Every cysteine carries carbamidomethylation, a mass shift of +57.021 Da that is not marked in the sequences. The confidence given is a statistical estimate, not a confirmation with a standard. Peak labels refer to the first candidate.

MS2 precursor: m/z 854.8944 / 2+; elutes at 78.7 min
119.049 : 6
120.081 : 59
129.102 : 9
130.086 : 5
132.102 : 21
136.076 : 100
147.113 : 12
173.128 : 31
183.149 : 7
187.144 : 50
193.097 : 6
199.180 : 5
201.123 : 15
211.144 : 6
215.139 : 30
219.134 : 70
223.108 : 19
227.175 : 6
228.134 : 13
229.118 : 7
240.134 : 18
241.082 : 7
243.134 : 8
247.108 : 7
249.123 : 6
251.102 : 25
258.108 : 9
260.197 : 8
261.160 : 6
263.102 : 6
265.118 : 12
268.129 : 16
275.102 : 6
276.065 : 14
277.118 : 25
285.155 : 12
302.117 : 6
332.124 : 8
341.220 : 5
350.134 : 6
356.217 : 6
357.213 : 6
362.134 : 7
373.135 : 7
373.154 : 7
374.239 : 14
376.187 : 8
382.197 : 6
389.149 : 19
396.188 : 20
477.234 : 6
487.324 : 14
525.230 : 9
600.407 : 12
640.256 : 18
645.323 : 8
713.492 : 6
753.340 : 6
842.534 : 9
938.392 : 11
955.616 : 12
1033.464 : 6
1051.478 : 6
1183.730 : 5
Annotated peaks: 132.102 (y1 +I), 219.134 (y2 +S), 382.197 (y3 +Y), 215.139 (b2 +TL), 477.234 (b4 +FD), 938.392 (b8), 1051.478 (b9 +L), 201.123 (y2-18), 645.323 (b6-18), 1033.464 (b9-18), 187.144 (a2), 223.108 (int. YS-28), 229.118 (int. DL), 249.123 (int. FE-28), 251.102 (int. YS), 261.160 (int. LF), 263.102 (int. FD), 276.065 (int. CD), 277.118 (int. FE), 332.124 (int. FDS-18), 350.134 (int. FDS), 376.187 (int. LFD), 389.149 (int. CDL), 120.081 (F immonium), 136.076 (Y immonium)
Proposed peptides:
  TLFDSVCDLFEYSI 99%
Formula: C78H113N15O26S
Cleavages seen: 7 of 13

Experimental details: Derived from Aliivibrio salmonicida LFI1238. Recorded for this sample: strain: LFI1238; medium: minimal medium with 1% beta-chitin as sole carbon source; time: mid-exponential phase. The protein sample was treated with trypsin for digestion. Spectra from Q Exactive, fragmentation method HCD.